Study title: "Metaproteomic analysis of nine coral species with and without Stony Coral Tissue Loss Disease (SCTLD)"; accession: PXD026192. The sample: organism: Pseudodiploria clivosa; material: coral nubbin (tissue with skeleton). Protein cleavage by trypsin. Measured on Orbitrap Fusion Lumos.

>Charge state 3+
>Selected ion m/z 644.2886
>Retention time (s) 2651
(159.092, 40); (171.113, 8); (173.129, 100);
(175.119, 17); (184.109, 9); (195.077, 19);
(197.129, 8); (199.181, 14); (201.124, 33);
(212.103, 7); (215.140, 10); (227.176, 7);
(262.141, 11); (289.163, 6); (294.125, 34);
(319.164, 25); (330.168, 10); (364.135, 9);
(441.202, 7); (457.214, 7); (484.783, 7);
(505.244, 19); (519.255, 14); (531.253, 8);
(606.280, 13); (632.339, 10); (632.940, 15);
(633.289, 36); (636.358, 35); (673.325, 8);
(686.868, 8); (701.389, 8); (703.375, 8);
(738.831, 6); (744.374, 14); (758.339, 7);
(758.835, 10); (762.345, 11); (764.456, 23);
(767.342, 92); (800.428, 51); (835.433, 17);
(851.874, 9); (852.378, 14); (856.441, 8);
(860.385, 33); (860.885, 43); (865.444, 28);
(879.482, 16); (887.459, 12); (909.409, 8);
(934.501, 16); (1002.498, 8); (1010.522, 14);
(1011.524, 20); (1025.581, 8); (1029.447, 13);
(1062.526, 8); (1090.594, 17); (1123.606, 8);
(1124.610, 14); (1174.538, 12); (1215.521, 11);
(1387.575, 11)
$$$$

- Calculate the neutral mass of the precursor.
  It comes to 1929.844 Da, via (m/z − 1.00728) × 3.

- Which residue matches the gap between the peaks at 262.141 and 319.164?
  The observed gap, 57.023, agrees with the residue mass of glycine (G), 57.021.

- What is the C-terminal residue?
  Lysine, written K.

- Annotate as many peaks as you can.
  262.141 (y2), 319.164 (y3), 505.244 (y4), 762.345 (y7), 738.831 (y12++), 767.342 (y13++), 860.385 (y14++), 606.280 (y15+++), 212.103 (b2), 758.339 (y13-H2O++), 758.835 (y13-NH3++), 851.874 (y14-NH3++), 195.077 (b2-NH3), 184.109 (a2), 457.214 (internal GNER), 159.092 (imm W), 852.378 (y14-NH3++ isotope), 860.885 (y14++ isotope)

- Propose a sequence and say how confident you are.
  NPWGNEREWEGAWGDK
Conf.: near certain, 99%